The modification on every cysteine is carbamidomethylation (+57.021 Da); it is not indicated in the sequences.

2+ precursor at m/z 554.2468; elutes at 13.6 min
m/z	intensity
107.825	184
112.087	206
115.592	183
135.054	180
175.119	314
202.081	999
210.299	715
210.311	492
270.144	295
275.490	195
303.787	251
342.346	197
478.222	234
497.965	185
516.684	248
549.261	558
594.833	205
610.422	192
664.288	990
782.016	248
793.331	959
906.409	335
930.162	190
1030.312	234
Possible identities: {"SNLEDASSER": "confident, 99%"}
Mods: none
Precursor error: -4.5 ppm
Explained intensity: 52%
Bond coverage: 6 of 9
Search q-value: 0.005
Residues whose order the peaks leave open: S1-N2, S7-E9
Fragment annotation: y1 (175.119) | y4 (478.222) | y5 (549.261) | y6 (664.288) | y7 (793.331) | y8 (906.409) | b2 (202.081) | Imm-R-NH3 (112.087)

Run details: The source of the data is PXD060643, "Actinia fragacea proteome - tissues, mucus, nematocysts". The sample derives from Actinia fragacea. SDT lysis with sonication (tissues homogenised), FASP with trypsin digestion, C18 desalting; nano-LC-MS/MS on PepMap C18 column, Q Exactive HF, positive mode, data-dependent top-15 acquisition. enzyme=trypsin. Note that the data were acquired on Q Exactive HF with HCD fragmentation.